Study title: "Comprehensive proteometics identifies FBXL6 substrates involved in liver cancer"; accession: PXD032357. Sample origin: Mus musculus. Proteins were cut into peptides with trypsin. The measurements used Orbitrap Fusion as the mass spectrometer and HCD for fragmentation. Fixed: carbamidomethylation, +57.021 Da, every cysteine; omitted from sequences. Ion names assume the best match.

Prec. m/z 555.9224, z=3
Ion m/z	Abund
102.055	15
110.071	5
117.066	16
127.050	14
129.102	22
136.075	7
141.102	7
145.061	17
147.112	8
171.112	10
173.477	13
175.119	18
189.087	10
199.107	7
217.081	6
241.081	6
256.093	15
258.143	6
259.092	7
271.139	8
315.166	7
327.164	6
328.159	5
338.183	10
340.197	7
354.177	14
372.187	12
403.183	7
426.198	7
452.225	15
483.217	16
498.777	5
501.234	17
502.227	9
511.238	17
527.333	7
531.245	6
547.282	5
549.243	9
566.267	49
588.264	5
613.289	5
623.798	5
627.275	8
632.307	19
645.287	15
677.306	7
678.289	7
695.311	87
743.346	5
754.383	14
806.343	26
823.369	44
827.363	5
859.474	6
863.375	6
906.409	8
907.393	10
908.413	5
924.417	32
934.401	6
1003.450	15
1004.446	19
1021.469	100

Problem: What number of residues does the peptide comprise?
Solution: Residue count: 13.

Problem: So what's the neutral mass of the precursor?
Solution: By the relation M = (m/z − 1.00728) × 3, M is 1664.745 Da.

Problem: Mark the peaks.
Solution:
175.119  y1
338.183  y2
452.225  y3
566.267  y4
695.311  y5
823.369  y6
924.417  y7
1021.469  y8
511.238  y8++
632.307  y9++
145.061  b2
645.287  b5
549.243  y4-NH3
677.306  y5-H2O
678.289  y5-NH3
806.343  y6-NH3
403.183  y6-H2O++
906.409  y7-H2O
907.393  y7-NH3
1003.450  y8-H2O
1004.446  y8-NH3
623.798  y9-NH3++
127.050  b2-H2O
256.093  b3-H2O
627.275  b5-H2O
117.066  a2
171.112  internal-PT-CO
189.087  internal-SE-CO
199.107  internal-PT
217.081  internal-SE
241.081  internal-EE-H2O
259.092  internal-EE
327.164  internal-PTQ
340.197  internal-K[+114.0429]P
354.177  internal-EK[+114.0429]-H2O
372.187  internal-EK[+114.0429]
483.217  internal-EEK[+114.0429]-H2O
501.234  internal-EEK[+114.0429]
588.264  internal-SEEK[+114.0429]
102.055  E immonium
136.075  Y immonium

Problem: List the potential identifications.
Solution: GSEEK[+114.0429]PTQENNYR, probability 99%

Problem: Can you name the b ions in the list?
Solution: b2 and b5.